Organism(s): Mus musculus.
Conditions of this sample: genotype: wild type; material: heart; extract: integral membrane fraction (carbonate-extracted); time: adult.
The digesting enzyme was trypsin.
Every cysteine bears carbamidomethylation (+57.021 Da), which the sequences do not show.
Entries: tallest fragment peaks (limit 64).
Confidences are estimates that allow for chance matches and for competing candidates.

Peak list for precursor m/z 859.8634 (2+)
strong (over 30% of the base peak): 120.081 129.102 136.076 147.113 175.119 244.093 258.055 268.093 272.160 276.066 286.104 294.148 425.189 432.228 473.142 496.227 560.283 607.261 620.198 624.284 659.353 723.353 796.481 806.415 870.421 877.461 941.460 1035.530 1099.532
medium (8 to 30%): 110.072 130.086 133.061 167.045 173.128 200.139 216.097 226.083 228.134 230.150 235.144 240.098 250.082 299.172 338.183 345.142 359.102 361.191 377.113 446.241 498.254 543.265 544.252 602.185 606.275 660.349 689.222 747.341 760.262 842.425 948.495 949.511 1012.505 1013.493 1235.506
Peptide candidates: {"[Formyl]-SCTNESAAFVQAMM[Oxidation]K": "moderate, 80%", "S[Formyl]CTNESAAFVQAMM[Oxidation]K": "very weak, 5%"}
Same sequence; the site is what is uncertain.
Taxon: Mus musculus; Observed mass: 1717.712 Da
Annotation for the leading candidate: 120.08 (imm. F), 129.10 (y1-H2O), 130.09 (y1-NH3), 147.11 (y1), 200.14 (internal-VQ-CO), 216.10 (internal-TN), 226.08 (internal-NE-H2O), 228.13 (internal-VQ), 230.15 (y2-CH4SO), 244.09 (internal-NE), 258.06 (b2-H2O), 276.07 (b2), 294.15 (y2), 299.17 (internal-VQA), 345.14 (internal-TNE), 359.10 (b3-H2O), 361.19 (y3-CH4SO), 377.11 (b3), 425.19 (y3), 432.23 (y4-CH4SO), 446.24 (internal-AFVQ), 473.14 (b4-H2O), 496.23 (y4), 560.28 (y5-CH4SO), 602.19 (b5-H2O), 606.28 (y11-NH3²⁺), 607.26 (y5-NH3), 620.20 (b5), 624.28 (y5), 659.35 (y6-CH4SO), 689.22 (b6-H2O), 723.35 (y6), 760.26 (b7-H2O), 870.42 (y7), 877.46 (y8-CH4SO), 941.46 (y8), 948.50 (y9-CH4SO), 1012.51 (y9), 1035.53 (y10-CH4SO), 1099.53 (y10)